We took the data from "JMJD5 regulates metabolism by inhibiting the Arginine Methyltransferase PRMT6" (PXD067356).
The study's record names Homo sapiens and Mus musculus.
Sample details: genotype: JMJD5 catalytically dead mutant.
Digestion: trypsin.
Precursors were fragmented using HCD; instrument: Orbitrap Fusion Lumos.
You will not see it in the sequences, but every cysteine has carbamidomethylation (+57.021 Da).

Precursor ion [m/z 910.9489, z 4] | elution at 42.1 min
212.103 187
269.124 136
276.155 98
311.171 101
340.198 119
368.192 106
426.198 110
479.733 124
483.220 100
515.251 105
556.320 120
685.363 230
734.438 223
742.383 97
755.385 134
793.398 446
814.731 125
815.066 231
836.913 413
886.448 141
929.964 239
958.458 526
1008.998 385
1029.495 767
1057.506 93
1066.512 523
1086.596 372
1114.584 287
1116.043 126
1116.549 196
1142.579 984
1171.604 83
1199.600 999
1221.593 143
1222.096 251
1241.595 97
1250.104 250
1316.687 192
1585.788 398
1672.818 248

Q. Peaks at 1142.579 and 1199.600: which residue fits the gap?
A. The residue matching the gap of 57.021 is glycine (G), residue mass 57.021.

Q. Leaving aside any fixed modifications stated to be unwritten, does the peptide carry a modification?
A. No modifications to list.

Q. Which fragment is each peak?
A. 212.103 = int. PN, 269.124 = int. GPN, 276.155 = y2, 311.171 = int. PNV, 368.192 = int. GPNV, 426.198 = int. PNVD, 479.733 = b9(2+), 483.220 = int. PNVDG, 515.251 = b10(2+), 556.320 = b5, 685.363 = b6, 742.383 = b7, 755.385 = b15(2+), 793.398 = y14(2+), 814.731 = y23(3+), 815.066 = y23(3+) isotope, 836.913 = y15(2+), 886.448 = y16(2+), 929.964 = y17(2+), 958.458 = b9, 1008.998 = y19(2+), 1029.495 = b10, 1057.506 = y20-H2O(2+), 1066.512 = y20(2+), 1086.596 = y9, 1114.584 = a11, 1116.043 = y21(2+), 1116.549 = y21(2+) isotope, 1142.579 = b11, 1171.604 = a12, 1199.600 = b12, 1221.593 = y23(2+), 1222.096 = y23(2+) isotope, 1241.595 = y24-NH3(2+), 1250.104 = y24(2+), 1316.687 = y11, 1585.788 = y14, 1672.818 = y15

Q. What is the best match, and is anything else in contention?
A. RTLNAEGTDALGPNVDGTSVSPGDTEPMIRALEEK
Assignment confidence: confident, 99%
Not ruled out: -